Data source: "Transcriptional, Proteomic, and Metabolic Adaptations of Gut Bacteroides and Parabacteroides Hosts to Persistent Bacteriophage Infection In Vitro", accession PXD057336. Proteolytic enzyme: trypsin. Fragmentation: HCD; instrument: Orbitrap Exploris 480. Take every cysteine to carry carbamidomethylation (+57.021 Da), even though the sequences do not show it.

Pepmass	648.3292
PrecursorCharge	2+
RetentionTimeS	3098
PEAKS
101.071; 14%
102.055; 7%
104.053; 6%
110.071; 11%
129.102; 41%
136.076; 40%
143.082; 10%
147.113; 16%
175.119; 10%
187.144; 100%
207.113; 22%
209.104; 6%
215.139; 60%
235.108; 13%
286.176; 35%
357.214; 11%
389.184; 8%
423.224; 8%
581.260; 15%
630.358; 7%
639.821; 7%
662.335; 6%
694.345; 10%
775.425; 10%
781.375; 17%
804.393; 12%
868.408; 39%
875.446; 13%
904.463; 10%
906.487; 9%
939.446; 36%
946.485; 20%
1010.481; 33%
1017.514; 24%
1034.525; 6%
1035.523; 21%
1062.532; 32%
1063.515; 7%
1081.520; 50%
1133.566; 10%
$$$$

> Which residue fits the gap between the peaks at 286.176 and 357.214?
The step is 71.038; alanine (A) has residue mass 71.037 and matches it.

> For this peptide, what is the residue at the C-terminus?
K = lysine.

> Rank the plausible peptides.
* TLAAASSLGM(ox)TEK (prob. 99%)

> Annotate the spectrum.
- Imm-E, 102.06
- Imm-M, 104.05
- y1-H2O, 129.10
- int. AA, 143.08
- y1, 147.11
- a2, 187.14
- b2, 215.14
- b3, 286.18
- b4, 357.21
- y5, 581.26
- prec-NH3 2+, 639.82
- y6, 694.35
- y7, 781.38
- y8, 868.41
- y9-CH4SO, 875.45
- y9, 939.45
- y10-CH4SO, 946.49
- y10, 1010.48
- y11-CH4SO, 1017.51
- y11-H2O, 1063.52
- y11, 1081.52